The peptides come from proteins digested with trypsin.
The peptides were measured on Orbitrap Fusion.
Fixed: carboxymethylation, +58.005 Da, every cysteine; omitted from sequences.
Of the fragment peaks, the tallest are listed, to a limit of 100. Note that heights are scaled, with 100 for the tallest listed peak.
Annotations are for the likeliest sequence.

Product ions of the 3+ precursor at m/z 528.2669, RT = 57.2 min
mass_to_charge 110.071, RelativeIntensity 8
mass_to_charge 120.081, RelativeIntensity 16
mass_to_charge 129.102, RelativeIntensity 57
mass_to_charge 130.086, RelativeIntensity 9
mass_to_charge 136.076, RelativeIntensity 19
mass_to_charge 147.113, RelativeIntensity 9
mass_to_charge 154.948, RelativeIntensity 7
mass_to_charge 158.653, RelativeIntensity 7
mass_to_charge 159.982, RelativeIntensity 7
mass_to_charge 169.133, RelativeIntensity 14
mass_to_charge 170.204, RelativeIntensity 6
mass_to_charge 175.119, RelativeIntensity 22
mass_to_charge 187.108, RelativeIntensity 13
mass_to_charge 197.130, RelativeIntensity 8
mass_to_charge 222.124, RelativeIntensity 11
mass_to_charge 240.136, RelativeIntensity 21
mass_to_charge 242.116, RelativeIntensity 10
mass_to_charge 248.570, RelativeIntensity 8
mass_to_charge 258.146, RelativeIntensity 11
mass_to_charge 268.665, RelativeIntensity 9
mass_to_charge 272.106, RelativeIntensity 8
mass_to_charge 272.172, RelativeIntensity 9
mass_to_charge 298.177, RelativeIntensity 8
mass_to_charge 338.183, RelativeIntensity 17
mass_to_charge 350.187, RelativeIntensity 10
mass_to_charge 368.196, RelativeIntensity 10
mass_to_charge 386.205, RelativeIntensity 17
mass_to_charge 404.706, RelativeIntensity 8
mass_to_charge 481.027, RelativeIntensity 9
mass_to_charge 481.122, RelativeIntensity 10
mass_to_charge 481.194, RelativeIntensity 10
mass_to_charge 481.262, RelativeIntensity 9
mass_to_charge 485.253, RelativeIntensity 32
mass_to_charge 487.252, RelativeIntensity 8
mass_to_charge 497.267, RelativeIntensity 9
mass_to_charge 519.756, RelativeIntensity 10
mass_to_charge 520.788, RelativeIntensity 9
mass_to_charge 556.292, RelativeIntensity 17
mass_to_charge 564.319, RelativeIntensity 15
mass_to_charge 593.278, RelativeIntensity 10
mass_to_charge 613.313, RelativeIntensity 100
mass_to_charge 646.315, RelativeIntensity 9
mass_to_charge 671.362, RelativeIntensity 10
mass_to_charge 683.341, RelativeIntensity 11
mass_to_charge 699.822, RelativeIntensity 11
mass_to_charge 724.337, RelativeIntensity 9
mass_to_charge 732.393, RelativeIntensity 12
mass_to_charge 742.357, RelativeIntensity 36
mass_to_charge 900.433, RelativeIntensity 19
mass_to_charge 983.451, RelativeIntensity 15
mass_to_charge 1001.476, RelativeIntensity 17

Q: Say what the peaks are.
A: 175.119 y1 | 338.183 y2 | 485.253 y3 | 556.292 y4 | 613.313 y5 | 742.357 y6 | 900.433 y8 | 1001.476 y9 | 258.146 b2 | 386.205 b3 | 724.337 y6-H2O | 983.451 y9-H2O | 240.136 b2-H2O | 368.196 b3-H2O | 564.319 b5-H2O | 169.133 int PV-CO | 197.130 int PV | 298.177 int PVT | 120.081 imm F | 136.076 imm Y

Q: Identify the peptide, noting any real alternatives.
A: EKQPVTGTEGAFYR
Assignment confidence: firm, 99%

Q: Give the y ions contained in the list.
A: y1, y2, y3, y4, y5, y6, y8 and y9.

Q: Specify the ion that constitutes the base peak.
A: For m/z 613.313, the assignment is y5: the last 5 residues (GAFYR), charge 1+.